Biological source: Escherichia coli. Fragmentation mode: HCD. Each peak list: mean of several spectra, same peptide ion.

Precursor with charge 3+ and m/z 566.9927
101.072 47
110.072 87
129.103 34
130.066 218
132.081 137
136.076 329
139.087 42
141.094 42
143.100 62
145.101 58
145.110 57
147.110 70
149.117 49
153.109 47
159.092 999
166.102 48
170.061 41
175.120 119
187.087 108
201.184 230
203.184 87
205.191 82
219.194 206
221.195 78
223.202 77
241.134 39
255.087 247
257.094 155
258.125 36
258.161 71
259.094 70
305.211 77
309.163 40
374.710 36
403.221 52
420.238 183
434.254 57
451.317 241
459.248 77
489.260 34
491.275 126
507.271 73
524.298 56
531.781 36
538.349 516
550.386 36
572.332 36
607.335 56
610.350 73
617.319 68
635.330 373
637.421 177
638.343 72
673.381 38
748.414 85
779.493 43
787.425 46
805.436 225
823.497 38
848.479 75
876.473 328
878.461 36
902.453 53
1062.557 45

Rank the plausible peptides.
(+304.21)-DSQIGAWVSK(+304.21), probability 99%

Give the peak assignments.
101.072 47 imm(Q)
110.072 87 unknown
129.103 34 unknown
130.066 218 unknown
132.081 137 unknown
136.076 329 unknown
139.087 42 unknown
141.094 42 unknown
143.100 62 unknown
145.101 58 unknown
145.110 57 unknown
147.110 70 unknown
149.117 49 unknown
153.109 47 unknown
159.092 999 imm(W)
166.102 48 unknown
170.061 41 unknown
175.120 119 unknown
187.087 108 unknown
201.184 230 unknown
203.184 87 unknown
205.191 82 unknown
219.194 206 unknown
221.195 78 unknown
223.202 77 unknown
241.134 39 unknown
255.087 247 unknown
257.094 155 unknown
258.125 36 int. AW
258.161 71 unknown
259.094 70 unknown
305.211 77 tag ion
309.163 40 unknown
374.710 36 unknown
403.221 52 unknown
420.238 183 b1
434.254 57 unknown
451.317 241 y1
459.248 77 unknown
489.260 34 b2-H2O
491.275 126 unknown
507.271 73 b2
524.298 56 unknown
531.781 36 unknown
538.349 516 y2
550.386 36 unknown
572.332 36 unknown
607.335 56 a3
610.350 73 unknown
617.319 68 b3-H2O
635.330 373 b3
637.421 177 y3
638.343 72 unknown
673.381 38 unknown
748.414 85 b4
779.493 43 unknown
787.425 46 b5-H2O
805.436 225 b5
823.497 38 y4
848.479 75 a6
876.473 328 b6
878.461 36 unknown
902.453 53 unknown
1062.557 45 b7

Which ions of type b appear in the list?
b1, b2, b3, b4, b5, b6 and b7.